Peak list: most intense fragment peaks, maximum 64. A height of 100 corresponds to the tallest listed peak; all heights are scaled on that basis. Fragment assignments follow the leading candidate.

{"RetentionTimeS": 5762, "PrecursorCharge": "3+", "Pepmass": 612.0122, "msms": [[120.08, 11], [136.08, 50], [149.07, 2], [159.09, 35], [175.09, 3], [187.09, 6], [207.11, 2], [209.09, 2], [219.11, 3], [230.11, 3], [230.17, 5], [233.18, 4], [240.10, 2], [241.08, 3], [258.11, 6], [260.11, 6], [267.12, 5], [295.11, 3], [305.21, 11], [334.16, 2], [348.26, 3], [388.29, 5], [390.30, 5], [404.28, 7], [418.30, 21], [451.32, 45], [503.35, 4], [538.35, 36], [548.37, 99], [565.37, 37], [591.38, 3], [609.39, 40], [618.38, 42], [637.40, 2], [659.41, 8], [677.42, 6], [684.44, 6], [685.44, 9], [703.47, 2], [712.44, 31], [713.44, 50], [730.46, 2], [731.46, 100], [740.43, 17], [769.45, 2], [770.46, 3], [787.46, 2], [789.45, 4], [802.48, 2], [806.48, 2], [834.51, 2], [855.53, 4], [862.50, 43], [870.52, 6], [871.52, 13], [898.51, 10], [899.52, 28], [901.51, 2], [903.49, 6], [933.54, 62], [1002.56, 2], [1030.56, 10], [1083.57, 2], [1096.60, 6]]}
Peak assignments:
y1+ 451.32
y2+ 548.37
y3+ 677.42
b1+ 418.30
b2+ 565.37
b3+ 712.44
b4+ 898.51
y3-H2O+ 659.41
y4-H2O+ 787.46
a1+ 390.30
a3+ 684.44
a4+ 870.52
Imm-F 120.08
Imm-W 159.09
whole tag 305.21
Peptide candidates:
- [TMTpro]-LFFWMQEPK[TMTpro] (secure)
Modifications: a TMTpro tag on the N-terminus and a TMTpro tag on K9
Matched intensity: 35%
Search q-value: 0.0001
Precursor neutral mass: 1833.015 Da

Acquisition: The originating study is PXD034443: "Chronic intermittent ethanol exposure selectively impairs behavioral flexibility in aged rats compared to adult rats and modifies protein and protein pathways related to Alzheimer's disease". Species sampled: Rattus norvegicus. The sample: material: hippocampus; time: aged (70 weeks old at start); tmt mix: ethanol gavage and water gavage rats; fraction: 3. Protease: trypsin. Acquired on Q Exactive HF.